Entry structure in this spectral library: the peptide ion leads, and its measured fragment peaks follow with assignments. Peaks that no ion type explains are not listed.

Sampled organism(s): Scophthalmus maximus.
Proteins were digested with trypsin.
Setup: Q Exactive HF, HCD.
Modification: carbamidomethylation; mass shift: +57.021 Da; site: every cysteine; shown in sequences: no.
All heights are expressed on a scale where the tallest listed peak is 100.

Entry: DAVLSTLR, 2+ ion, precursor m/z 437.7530
589.367(100%) (y5)
476.284(62%) (y4)
187.071(54%) (b2)
159.077(34%) (a2)
688.437(31%) (y6)
286.140(22%) (b3)
175.119(18%) (y1)
389.251(4%) (y3)
288.203(4%) (y2)
Conf.: 99%

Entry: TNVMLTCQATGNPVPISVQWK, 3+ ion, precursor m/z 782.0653
857.489(100%) (y7)
216.098(24%) (b2)
315.167(19%) (b3)
429.249(11%) (y7 2+)
647.354(10%) (y5)
1291.580(9%) (b12)
559.292(8%) (b5)
129.102(7%) (y1-H2O)
760.430(6%) (y6)
525.304(6%) (internal PISVQ)
660.340(6%) (b6)
446.203(6%) (b4)
1019.473(6%) (b9)
147.113(5%) (y1)
711.387(5%) (internal PISVQW)
159.091(4%) (imm. W)
461.251(4%) (y3)
Conf.: 99%

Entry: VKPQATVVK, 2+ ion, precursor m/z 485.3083
129.102(100%) (y1-H2O)
742.445(75%) (y7)
371.727(26%) (y7 2+)
228.171(10%) (b2)
435.775(7%) (y8 2+)
147.113(6%) (y1)
497.275(5%) (internal PQATV)
596.340(5%) (internal PQATVV)
517.334(4%) (y5)
297.156(3%) (internal PQA)
724.439(3%) (b7)
130.087(3%) (y1-NH3)
398.202(3%) (internal PQAT)
645.397(3%) (y6)
246.181(2%) (y2)
363.213(1%) (y7-NH3 2+)
446.298(1%) (y4)
211.144(1%) (b2-NH3)
Conf.: 99%

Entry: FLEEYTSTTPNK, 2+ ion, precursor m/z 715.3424
233.165(100%) (a2)
1169.533(70%) (b10)
120.081(63%) (imm. F)
261.160(48%) (b2)
358.209(42%) (y3)
748.384(38%) (y7)
1040.489(38%) (y9)
911.448(37%) (y8)
647.338(22%) (y6)
390.203(13%) (b3)
459.257(12%) (y4)
1151.521(9%) (b10-H2O)
259.093(9%) (internal EE)
1282.618(8%) (y11)
519.244(8%) (b4)
243.134(7%) (internal LE)
136.076(7%) (imm. Y)
129.102(7%) (y1-H2O)
1022.472(5%) (y9-H2O)
560.305(5%) (y5)
341.184(4%) (y3-NH3)
372.178(4%) (internal LEE)
340.198(4%) (y3-H2O)
212.103(4%) (internal PN)
241.082(4%) (internal EE-H2O)
215.138(3%) (internal LE-CO)
422.157(3%) (internal EEY)
147.113(3%) (y1)
404.144(2%) (internal EEY-H2O)
231.097(2%) (internal EE-CO)
706.844(2%) (precursor-H2O 2+ isotope)
893.435(2%) (y8-H2O)
730.372(2%) (y7-H2O)
706.336(2%) (precursor-H2O 2+)
783.359(2%) (b6)
501.231(2%) (b4-H2O)
491.247(1%) (a4)
Conf.: 90%

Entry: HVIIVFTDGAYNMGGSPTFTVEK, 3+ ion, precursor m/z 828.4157
1022.519(100%) (y10)
136.076(99%) (imm. Y)
1053.576(64%) (b10)
110.071(63%) (imm. H)
821.437(44%) (y7)
120.081(37%) (imm. F)
562.370(35%) (b5)
1267.609(32%) (y12)
1153.559(30%) (y11)
129.102(30%) (y1-H2O)
491.774(28%) (b9 2+)
278.113(26%) (internal YN)
982.531(24%) (b9)
237.135(23%) (b2)
965.491(21%) (y9)
463.302(20%) (b4)
1216.639(18%) (b11)
147.112(18%) (y1)
476.269(18%) (y4)
411.228(17%) (y7 2+)
709.441(16%) (b6)
209.141(15%) (a2)
350.220(13%) (b3)
Conf.: 99%

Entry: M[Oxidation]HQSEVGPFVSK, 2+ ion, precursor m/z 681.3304
285.102(100%) (b2)
649.331(90%) (precursor-CH4SO 2+)
234.145(90%) (y2)
949.499(84%) (y9)
1077.559(78%) (y10)
221.104(61%) (b2-CH4SO)
634.358(56%) (y6)
1060.533(41%) (y10-NH3)
129.102(37%) (y1-H2O)
672.824(36%) (precursor-H2O 2+ isotope)
413.159(35%) (b3)
728.307(35%) (b6)
147.113(35%) (y1)
672.328(34%) (precursor-H2O 2+)
1029.447(33%) (b9)
607.812(32%) (y11 2+)
785.328(30%) (b7)
733.425(27%) (y7)
629.235(23%) (b5)
1128.517(22%) (b10)
664.306(21%) (b6-CH4SO)
577.337(20%) (y5)
862.469(18%) (y8)
333.214(17%) (y3)
110.071(16%) (imm. H)
349.161(16%) (b3-CH4SO)
130.086(15%) (y1-NH3)
441.693(15%) (b8 2+)
1059.538(13%) (y10-H2O)
257.107(12%) (a2)
216.134(12%) (y2-H2O)
515.225(12%) (b9 2+)
1064.514(11%) (b10-CH4SO)
965.449(10%) (b9-CH4SO)
1214.618(8%) (y11)
500.194(7%) (b4)
710.299(7%) (b6-H2O)
Conf.: 99%